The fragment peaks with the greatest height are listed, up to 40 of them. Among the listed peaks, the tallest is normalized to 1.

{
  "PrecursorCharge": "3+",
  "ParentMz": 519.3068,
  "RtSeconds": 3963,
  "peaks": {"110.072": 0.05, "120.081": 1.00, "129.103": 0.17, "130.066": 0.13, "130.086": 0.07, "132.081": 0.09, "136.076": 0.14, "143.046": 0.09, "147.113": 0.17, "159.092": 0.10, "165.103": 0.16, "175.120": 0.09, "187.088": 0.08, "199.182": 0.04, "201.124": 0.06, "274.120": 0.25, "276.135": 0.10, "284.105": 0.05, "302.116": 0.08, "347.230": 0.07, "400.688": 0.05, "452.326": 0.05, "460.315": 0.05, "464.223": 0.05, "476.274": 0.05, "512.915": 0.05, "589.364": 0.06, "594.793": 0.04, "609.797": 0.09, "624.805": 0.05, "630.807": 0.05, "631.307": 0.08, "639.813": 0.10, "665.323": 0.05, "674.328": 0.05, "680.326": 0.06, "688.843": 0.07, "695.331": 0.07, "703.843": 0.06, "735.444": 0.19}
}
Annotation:
147.113  y1
476.274  y4
589.364  y5
452.326  b4
129.103  y1-H2O
130.086  y1-NH3
159.092  imm(W)
Best match: KPILWTDLLDTIK 90%
Modified residues: none; Molecular formula: C74H122N16O20; Theoretical neutral mass: 1554.9021 Da; Precursor error: -2.3 ppm; Cleavages seen: 4 of 12; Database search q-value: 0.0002; Measured neutral mass: 1554.899 Da

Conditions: Enzyme used for proteolysis: trypsin. Method used for fragmentation: HCD.